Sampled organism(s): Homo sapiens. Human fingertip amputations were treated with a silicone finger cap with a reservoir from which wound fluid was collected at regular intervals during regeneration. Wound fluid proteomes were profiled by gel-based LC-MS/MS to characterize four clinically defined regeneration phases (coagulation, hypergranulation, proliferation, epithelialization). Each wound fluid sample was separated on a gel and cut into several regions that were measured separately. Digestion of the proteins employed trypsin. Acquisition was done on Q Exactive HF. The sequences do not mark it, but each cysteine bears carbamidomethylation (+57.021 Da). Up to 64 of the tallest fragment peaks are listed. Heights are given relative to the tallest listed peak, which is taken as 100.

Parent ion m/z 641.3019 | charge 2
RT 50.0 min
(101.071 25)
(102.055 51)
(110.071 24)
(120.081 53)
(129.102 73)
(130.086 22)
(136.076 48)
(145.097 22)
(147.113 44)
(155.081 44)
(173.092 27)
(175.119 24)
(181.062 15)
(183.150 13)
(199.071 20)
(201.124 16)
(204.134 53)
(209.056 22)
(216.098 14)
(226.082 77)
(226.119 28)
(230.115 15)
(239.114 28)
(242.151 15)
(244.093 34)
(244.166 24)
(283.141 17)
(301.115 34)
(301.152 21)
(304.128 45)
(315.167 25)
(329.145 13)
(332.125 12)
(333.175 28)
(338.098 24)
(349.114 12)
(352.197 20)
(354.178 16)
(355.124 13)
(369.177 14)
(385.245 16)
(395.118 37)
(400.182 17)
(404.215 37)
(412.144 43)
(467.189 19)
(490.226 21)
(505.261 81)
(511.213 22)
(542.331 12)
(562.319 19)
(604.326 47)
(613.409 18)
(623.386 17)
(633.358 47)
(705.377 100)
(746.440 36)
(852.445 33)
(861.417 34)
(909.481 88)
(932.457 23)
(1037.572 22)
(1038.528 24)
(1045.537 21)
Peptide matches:
* ENEGFTVTAEGK - 99%
Modifications: none; Precursor mass error: +0.6 ppm; Backbone bonds with an ion: 10 of 11; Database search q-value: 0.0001; Protein: Complement C3 (C3, P01024)
Assigned peaks: a1 at 102.055, immonium F at 120.081, y1-18 at 129.102, y1-17 at 130.086, y1 at 147.113, internal TV at 201.124, y2 at 204.134, a2 at 216.098, b2-18 at 226.082, b2 at 244.093, internal NEG at 301.115, y3-18 at 315.167, y3 at 333.175, b3-18 at 355.124, y4 at 404.215, b4-18 at 412.144, y5 at 505.261, y6 at 604.326, y7 at 705.377, y8 at 852.445, y9 at 909.481, y10 at 1038.528
Further peaks fit a co-eluting peptide: ATAGAYIASQTVK (2+), giving b2 at 173.092, b4 at 301.152, y5 at 562.319, y6 at 633.358, y7 at 746.440